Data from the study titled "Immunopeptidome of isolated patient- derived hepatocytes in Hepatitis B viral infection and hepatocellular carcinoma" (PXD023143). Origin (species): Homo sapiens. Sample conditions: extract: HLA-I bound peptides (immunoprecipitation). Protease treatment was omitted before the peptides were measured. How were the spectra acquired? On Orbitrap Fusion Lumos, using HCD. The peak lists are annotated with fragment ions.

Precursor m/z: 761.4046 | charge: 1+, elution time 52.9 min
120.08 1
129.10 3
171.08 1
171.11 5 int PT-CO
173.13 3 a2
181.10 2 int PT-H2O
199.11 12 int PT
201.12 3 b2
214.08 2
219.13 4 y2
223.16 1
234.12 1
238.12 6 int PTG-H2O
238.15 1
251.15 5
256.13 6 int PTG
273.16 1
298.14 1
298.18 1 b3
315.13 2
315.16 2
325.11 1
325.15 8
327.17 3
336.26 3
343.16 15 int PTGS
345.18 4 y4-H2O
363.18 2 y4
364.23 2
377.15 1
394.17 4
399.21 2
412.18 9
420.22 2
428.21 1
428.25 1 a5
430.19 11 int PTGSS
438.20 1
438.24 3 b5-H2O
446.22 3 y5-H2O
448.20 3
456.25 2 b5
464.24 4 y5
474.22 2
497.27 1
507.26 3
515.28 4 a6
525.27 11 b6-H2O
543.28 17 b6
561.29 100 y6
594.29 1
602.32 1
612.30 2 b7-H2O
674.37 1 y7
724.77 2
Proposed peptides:
  SLPTGSSL	good
  SIPTGSTV	speculative
Mass error: +0.8 ppm
Bonds covered: 6 of 7
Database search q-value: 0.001
Protein: Phosphatidylinositol 4-phosphate 3-kinase C2 domain-containing subunit alpha (PIK3C2A, O00443)
Position in protein: 363-370
Taxon: Homo sapiens
Order not fixed by the main ion series: S7-L8